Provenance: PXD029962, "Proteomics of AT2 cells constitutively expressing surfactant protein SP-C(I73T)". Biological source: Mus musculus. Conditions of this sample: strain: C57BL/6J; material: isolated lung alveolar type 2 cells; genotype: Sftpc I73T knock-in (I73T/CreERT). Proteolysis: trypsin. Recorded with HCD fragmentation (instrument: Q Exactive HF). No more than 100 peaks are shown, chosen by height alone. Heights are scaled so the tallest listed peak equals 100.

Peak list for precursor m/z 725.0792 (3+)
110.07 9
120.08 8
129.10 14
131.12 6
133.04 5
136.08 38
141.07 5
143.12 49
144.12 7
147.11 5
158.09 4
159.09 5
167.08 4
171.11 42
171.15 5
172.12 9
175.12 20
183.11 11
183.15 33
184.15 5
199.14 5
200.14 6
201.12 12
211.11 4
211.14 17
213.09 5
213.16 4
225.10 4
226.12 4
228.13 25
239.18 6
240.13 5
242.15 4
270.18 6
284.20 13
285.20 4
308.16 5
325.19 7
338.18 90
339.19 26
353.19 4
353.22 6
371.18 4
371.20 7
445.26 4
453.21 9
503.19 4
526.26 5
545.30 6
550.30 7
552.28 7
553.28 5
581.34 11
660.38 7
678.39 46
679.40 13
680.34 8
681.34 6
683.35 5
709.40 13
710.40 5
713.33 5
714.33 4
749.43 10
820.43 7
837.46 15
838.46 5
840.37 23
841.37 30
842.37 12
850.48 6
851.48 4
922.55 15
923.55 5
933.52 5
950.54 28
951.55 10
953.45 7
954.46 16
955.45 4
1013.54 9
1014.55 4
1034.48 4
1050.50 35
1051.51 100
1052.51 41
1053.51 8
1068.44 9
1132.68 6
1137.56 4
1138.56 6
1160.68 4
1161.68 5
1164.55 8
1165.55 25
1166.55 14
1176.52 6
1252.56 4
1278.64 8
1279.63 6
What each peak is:
147.11 y1
371.20 y3
581.34 y5
678.39 y6
749.43 y7
850.48 y8
1013.54 y9
242.15 b2
709.40 b6
837.46 b7
950.54 b8
1160.68 b10
129.10 y1-H2O
353.19 y3-H2O
660.38 y6-H2O
820.43 b7-NH3
933.52 b8-NH3
922.55 a8
1132.68 a10
445.26 internal PPLH
110.07 immonium H
136.08 immonium Y
679.40 y6 13C
710.40 b6 13C
838.46 b7 13C
851.48 y8 13C
923.55 a8 13C
951.55 b8 13C
1014.55 y9 13C
1161.68 b10 13C
Ranking:
- QLVRPDQLPIYTAPPLHSK	99%
Mods: none; Cleavages seen: 11 of 18; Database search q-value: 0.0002; Residues whose order the peaks leave open: Q1-L2, V3-D6, P9-I10, P15-L16, H17-S18
Likely co-fragmented peptide: AVLNPLC(+57.02)QVDYR, charge 2, m/z 724.37; its peaks: b2 171.11, y1 175.12, b3 284.20, y2 338.18, y3 453.21, y4 552.28, y5 680.34, y6 840.37, y7 953.45, y8 1050.50, y9 1164.55